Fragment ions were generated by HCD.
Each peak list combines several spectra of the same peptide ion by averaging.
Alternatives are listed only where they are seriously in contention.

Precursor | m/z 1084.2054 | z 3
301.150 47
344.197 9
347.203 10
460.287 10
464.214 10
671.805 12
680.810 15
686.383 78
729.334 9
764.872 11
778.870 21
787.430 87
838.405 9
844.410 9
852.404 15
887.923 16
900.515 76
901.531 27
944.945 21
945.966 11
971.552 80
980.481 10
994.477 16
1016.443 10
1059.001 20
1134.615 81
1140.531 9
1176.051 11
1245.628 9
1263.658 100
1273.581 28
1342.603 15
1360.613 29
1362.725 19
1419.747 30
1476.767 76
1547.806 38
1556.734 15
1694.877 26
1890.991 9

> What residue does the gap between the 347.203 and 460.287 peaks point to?
Gap of 113.084 observed, consistent with residue mass 113.084 for leucine or isoleucine (L/I).

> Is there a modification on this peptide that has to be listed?
Yes, the peptide has deamidation on N7.

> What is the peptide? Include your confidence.
SNVYGKN(+0.98)HDTGVSPVFAGGVEYAITPEIATR, very strong, 98%

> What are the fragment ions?
301.150 = b3, 344.197 = internal PVF, 347.203 = y3, 460.287 = y4, 464.214 = b4, 671.805 = b13-H2O^2, 680.810 = b13^2, 686.383 = y6, 729.334 = b14^2, 778.870 = b15^2, 787.430 = y7, 852.404 = b16^2, 887.923 = b17^2, 900.515 = y8, 901.531 = y8 13C, 944.945 = b19^2, 971.552 = y9, 994.477 = b20^2, 1016.443 = b9, 1059.001 = b21^2, 1134.615 = y10, 1140.531 = b22^2, 1176.051 = b23^2, 1263.658 = y11, 1273.581 = b12, 1342.603 = b13-H2O, 1360.613 = b13, 1362.725 = y12, 1419.747 = y13, 1476.767 = y14, 1547.806 = y15, 1556.734 = b15, 1694.877 = y16, 1890.991 = y18

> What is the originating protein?
Outer membrane protein A (ompA, P0A910), residues 129 to 159.

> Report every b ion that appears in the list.
b3, b4, b9, b12, b13, b14, b15, b16, b17, b19, b20, b21, b22 and b23.

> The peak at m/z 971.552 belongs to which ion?
It is y9 at m/z 971.552: the last 9 residues (AITPEIATR), charge 1+.